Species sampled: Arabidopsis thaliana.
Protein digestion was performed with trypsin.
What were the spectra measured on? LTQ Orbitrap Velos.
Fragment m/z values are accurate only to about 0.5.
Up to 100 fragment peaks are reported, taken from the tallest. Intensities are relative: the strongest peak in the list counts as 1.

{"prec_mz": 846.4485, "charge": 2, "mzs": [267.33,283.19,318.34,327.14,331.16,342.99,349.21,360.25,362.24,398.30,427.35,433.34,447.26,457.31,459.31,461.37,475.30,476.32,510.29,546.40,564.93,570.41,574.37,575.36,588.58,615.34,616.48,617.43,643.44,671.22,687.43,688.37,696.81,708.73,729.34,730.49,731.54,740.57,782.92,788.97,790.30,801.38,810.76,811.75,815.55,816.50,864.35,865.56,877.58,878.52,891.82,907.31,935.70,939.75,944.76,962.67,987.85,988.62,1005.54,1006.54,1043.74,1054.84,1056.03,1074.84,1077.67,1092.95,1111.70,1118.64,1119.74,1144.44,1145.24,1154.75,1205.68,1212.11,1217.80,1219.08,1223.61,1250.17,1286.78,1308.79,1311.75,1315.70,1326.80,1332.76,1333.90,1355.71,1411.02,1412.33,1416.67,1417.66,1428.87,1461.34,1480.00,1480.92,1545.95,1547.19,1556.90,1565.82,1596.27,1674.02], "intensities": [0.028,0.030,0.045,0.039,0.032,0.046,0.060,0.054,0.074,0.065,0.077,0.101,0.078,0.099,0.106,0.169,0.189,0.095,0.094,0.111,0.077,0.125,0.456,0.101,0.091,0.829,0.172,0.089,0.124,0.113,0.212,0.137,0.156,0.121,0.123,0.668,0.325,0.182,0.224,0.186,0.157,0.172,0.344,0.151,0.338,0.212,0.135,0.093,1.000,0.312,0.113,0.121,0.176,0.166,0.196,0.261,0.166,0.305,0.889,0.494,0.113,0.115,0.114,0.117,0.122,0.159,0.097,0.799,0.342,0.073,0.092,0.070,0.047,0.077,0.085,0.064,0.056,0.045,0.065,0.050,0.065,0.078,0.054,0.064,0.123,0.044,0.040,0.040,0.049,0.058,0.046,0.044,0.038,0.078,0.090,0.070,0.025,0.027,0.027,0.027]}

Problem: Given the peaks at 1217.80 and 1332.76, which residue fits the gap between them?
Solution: They sit 114.96 apart, and that matches aspartate (D) (residue mass 115.03).

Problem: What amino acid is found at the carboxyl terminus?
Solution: K, lysine.

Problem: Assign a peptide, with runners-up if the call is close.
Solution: LVFDVIQFDPELEK
Probability correct: 99%

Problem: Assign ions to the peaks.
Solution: 360.25 b3 | 447.26 a4 | 457.31 b4-H2O | 475.30 b4 | 546.40 a5 | 574.37 b5 | 575.36 b5 isotope | 615.34 y5 | 616.48 y5 isotope | 687.43 b6 | 730.49 y6 | 731.54 y6 isotope | 740.57 y12²⁺ | 815.55 b7 | 816.50 b7 isotope | 877.58 y7 | 878.52 y7 isotope | 962.67 b8 | 1005.54 y8 | 1006.54 y8 isotope | 1077.67 b9 | 1118.64 y9 | 1119.74 y9 isotope | 1217.80 y10 | 1286.78 b11-NH3 | 1315.70 y11-NH3 | 1332.76 y11 | 1416.67 b12 | 1545.95 b13

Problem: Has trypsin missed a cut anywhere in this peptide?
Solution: None.

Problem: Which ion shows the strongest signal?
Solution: m/z 877.58 corresponds to y7, i.e. the last 7 residues (FDPELEK), charge 1+.

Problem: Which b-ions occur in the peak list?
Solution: b3, b4, b5, b6, b7, b8, b9, b12 and b13.

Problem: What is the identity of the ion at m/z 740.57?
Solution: At m/z 740.57 the ion is y12²⁺, which denotes the last 12 residues (FDVIQFDPELEK), charge 2+.